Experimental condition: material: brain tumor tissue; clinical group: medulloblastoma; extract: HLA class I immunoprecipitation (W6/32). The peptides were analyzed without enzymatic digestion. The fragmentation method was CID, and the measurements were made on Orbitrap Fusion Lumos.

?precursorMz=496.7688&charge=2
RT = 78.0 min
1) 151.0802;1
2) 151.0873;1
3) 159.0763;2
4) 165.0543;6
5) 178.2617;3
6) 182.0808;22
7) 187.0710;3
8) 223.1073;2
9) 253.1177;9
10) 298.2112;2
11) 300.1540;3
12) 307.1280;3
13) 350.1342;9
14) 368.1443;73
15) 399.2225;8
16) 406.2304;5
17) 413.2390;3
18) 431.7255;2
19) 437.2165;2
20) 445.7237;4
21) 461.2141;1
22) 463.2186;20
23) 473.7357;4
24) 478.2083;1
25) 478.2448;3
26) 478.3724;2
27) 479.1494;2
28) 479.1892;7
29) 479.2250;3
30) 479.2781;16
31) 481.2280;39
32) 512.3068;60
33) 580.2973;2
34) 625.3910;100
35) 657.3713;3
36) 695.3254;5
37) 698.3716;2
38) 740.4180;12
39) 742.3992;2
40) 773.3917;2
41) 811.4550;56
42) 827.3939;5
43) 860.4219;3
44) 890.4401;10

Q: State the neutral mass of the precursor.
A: Taking the proton mass 1.00728 off the m/z and then multiplying by 2 gives 991.523 Da.

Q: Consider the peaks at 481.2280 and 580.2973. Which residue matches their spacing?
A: Observed difference: 99.0693. Matching residue: valine (V). Residue mass: 99.0684.

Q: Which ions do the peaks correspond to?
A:
m/z 182.0808: y1 +Y
m/z 253.1177: y2 +A
m/z 368.1443: y3 +D
m/z 481.2280: y4 +I
m/z 580.2973: y5 +V
m/z 695.3254: y6 +D
m/z 298.2112: b3 +IAI
m/z 413.2390: b4 +D
m/z 512.3068: b5 +V
m/z 625.3910: b6 +I
m/z 740.4180: b7 +D
m/z 811.4550: b8 +A
m/z 350.1342: y3-H2O
m/z 463.2186: y4-H2O
m/z 159.0763: int. DA-CO
m/z 187.0710: int. DA
m/z 300.1540: int. AID
m/z 399.2225: int. AIDV

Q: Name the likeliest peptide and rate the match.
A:
- IAIDVIDAY, 0.99

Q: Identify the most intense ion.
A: m/z 625.3910 is b6: the first 6 residues (IAIDVI), charge 1+.

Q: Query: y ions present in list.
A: y1, y2, y3, y4, y5 and y6.

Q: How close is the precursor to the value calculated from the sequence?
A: The mass error is +0.4 ppm, as the calculated m/z is 496.7686.